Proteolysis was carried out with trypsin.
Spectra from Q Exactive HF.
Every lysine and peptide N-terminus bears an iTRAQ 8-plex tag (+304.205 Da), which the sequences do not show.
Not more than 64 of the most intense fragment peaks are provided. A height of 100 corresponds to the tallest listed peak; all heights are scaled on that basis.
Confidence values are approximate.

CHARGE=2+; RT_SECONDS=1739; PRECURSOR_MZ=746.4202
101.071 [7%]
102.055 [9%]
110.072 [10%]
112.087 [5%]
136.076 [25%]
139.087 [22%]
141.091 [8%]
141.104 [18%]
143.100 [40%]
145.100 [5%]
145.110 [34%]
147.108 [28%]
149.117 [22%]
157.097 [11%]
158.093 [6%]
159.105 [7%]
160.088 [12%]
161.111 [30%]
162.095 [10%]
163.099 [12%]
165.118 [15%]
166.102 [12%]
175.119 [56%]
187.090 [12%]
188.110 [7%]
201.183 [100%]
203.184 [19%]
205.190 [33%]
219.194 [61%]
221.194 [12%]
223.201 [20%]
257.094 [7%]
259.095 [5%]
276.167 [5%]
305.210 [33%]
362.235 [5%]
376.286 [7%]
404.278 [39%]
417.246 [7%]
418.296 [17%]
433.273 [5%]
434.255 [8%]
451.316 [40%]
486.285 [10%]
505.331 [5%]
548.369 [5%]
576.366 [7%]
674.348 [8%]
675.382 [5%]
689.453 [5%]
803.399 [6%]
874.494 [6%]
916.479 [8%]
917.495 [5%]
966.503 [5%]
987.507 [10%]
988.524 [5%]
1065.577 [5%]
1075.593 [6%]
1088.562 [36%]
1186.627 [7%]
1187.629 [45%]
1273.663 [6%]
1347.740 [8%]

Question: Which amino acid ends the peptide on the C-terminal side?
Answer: R, arginine.

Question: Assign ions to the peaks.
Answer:
101.071 → imm Q
102.055 → imm E
112.087 → imm R-17
158.093 → y1-17
175.119 → y1
376.286 → a1
404.278 → b1
417.246 → y3
505.331 → b2
548.369 → a3
576.366 → b3
674.348 → y5
689.453 → b4
803.399 → y6
916.479 → y7
987.507 → y8
1075.593 → b7
1088.562 → y9

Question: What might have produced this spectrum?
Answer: VTALEQEIER - 99%

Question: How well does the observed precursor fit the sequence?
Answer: Against the calculated m/z of 746.4196, the error is +0.8 ppm.